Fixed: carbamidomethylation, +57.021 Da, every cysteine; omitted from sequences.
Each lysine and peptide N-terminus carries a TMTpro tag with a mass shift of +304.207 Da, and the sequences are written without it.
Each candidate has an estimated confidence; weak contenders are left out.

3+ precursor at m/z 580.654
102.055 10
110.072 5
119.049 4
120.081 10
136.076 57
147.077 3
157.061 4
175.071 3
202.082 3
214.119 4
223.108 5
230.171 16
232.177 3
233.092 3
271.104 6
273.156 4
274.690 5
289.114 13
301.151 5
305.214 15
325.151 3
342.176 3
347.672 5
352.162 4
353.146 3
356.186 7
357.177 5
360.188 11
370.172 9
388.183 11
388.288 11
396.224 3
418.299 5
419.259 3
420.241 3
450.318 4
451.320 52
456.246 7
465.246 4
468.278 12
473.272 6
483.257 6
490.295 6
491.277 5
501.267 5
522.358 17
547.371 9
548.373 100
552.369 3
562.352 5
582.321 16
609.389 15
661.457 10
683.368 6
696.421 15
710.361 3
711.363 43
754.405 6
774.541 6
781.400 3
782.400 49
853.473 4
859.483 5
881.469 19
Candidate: YNEAVYSSAK - confident
Modified residues: only the fixed ones | Calculated monoisotopic mass: 1738.9387 Da | Matched intensity: 50% | Backbone bonds with an ion: 9 of 9 | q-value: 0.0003 | Species: Arabidopsis thaliana | Precursor neutral mass: 1738.940 Da
Ions assigned: 451.320 is y1, 522.358 is y2, 609.389 is y3, 696.421 is y4, 859.483 is y5, 468.278 is b1, 582.321 is b2, 711.363 is b3, 782.400 is b4, 881.469 is b5, 683.368 is a3, 754.405 is a4, 853.473 is a5, 147.077 is internal-SS-CO, 157.061 is internal-SS-H2O, 175.071 is internal-SS, 102.055 is imm E, 136.076 is imm Y, 305.214 is tag ion

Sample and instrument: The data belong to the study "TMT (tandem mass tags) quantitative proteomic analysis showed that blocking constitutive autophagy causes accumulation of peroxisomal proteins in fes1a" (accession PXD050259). Organism of origin: Arabidopsis thaliana. Experimental condition: material: seedlings; medium: MS solid medium. Digestion: trypsin. Spectra from Q Exactive HF, fragmentation method HCD.